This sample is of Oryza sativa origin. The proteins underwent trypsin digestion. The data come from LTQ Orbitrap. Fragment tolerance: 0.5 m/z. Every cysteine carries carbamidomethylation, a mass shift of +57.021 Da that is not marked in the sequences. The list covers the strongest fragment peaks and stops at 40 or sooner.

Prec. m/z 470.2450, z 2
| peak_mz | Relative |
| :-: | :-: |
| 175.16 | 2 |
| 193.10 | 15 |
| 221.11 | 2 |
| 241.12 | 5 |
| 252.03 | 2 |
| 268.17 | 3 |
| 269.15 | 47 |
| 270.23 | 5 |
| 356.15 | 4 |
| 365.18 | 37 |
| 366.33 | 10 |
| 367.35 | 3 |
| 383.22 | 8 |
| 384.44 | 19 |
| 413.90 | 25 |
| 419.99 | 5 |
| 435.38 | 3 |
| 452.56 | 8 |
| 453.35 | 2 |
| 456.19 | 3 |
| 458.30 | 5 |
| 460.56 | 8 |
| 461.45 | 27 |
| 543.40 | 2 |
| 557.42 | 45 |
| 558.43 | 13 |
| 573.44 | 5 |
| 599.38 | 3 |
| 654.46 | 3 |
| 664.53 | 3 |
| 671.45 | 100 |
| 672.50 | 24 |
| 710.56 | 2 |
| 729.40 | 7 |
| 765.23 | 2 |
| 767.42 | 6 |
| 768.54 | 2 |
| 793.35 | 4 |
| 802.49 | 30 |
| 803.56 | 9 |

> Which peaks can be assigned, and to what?
671.45 (y6); 269.15 (b2); 557.42 (y5); 365.18 (b3-H2O); 802.49 (y7); 461.45 (precursor-H2O 2+); 672.50 (y6 iso1); 558.43 (y5 iso1); 366.33 (b3-H2O iso1); 803.56 (y7 iso1); 383.22 (b3); 241.12 (a2); 654.46 (y6-NH3); 175.16 (y1)

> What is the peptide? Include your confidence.
HMNPVSVR, 99%

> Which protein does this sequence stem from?
HECT-type E3 ubiquitin transferase (P0574F11.30, Q6K3Y7), residues 940 to 947 (shared; other genes: 2).

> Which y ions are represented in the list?
y1, y5, y6 and y7.